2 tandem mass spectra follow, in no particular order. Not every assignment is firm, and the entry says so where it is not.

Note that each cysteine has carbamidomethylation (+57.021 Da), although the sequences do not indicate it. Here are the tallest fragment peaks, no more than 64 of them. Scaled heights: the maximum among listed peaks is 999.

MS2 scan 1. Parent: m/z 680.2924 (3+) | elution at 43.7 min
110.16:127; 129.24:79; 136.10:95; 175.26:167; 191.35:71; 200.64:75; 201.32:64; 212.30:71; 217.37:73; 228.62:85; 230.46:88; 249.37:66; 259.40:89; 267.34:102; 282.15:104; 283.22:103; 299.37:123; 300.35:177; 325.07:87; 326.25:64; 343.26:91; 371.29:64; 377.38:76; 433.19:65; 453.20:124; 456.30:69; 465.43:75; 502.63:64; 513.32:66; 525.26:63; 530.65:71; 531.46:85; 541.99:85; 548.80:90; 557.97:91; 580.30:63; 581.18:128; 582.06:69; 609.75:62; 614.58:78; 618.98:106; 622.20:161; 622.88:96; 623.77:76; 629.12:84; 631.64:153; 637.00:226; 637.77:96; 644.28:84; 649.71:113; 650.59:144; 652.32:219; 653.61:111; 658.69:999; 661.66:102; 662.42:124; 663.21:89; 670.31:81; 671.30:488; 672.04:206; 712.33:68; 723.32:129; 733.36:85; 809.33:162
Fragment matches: b15^2 658.69, y5 652.32, y6 723.32, y4 581.18, y3 453.20, b15-18^2 649.71, immonium Y 136.10, a9 644.28, b12^2 465.43, b12-18^2 456.30
Putative peptide: EEAGGGGGGGISEEEAAQYDR
Est. probability: 90%
Also possible: none close
Order not shown by the fragments: E1-S12, Y19-R21

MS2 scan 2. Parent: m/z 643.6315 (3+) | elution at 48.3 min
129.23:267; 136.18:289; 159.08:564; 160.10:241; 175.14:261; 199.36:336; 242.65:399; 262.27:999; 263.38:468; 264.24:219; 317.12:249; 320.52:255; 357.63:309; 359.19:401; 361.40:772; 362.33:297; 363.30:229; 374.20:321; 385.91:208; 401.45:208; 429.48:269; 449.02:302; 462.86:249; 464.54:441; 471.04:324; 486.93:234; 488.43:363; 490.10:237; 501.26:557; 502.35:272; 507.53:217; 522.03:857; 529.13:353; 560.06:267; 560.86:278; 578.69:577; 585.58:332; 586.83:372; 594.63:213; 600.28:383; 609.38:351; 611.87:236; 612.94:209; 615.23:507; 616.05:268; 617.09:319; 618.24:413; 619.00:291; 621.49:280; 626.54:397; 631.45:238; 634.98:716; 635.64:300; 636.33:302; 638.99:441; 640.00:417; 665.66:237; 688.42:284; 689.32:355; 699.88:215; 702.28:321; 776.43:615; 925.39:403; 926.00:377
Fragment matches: y2 262.27, b13^2 464.54, b17^2 600.28, y4 488.43, b9-18 621.49, y1 175.14, y8^2 401.45
Putative peptide: QPGAGGGGGSGSGGSGAKGGPESR
Est. probability: 65%
Also possible: other, probability 35%

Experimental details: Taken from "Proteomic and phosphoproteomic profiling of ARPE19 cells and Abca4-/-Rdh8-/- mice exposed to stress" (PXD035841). The study covers Homo sapiens and Mus musculus. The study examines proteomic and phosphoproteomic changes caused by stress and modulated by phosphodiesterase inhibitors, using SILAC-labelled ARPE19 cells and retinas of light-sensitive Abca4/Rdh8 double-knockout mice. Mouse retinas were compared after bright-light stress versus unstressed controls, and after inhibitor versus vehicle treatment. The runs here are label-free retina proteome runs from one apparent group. The sample: genotype: Abca4-/-Rdh8-/- double knockout; material: retina. Cleavage enzyme: trypsin. The measurements used Orbitrap Fusion Lumos as the mass spectrometer and HCD for fragmentation. Low-resolution MS/MS; allow 0.5 m/z on fragment masses.